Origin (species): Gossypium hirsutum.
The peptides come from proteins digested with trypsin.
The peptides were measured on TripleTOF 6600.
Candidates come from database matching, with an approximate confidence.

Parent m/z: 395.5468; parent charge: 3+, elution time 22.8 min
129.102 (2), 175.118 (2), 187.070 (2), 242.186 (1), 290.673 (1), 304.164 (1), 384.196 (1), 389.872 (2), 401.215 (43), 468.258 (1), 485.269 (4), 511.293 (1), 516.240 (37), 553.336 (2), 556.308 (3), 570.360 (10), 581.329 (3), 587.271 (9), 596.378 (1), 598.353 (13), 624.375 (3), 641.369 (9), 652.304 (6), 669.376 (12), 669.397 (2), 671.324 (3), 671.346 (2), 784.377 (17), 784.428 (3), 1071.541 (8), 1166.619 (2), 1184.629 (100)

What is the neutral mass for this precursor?
Taking the proton mass 1.00728 off the m/z and then multiplying by 3 gives 1183.619 Da.

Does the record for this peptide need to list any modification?
None to report.

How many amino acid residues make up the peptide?
Length: 10 residues.

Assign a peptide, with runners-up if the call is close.
#1 IKENLADPER, probability 99%

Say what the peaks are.
parent	1184.63
y3	401.22
y4	516.24
b5	598.35
a5	570.36
y5	587.27
y9	1071.54
b4	485.27
b7	784.43
b5-NH3	581.33
b6	669.40
parent-NH3+++	389.87
y1	175.12
int AD	187.07
b7-NH3++	384.20
b2	242.19
y2	304.16
b5-H2O++	290.67

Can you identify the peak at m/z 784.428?
m/z 784.428: b7, the first 7 residues (IKENLAD), charge 1+.

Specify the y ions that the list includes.
y1, y2, y3, y4, y5 and y9.

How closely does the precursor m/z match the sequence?
Against the calculated m/z of 395.5472, the error is -1.0 ppm.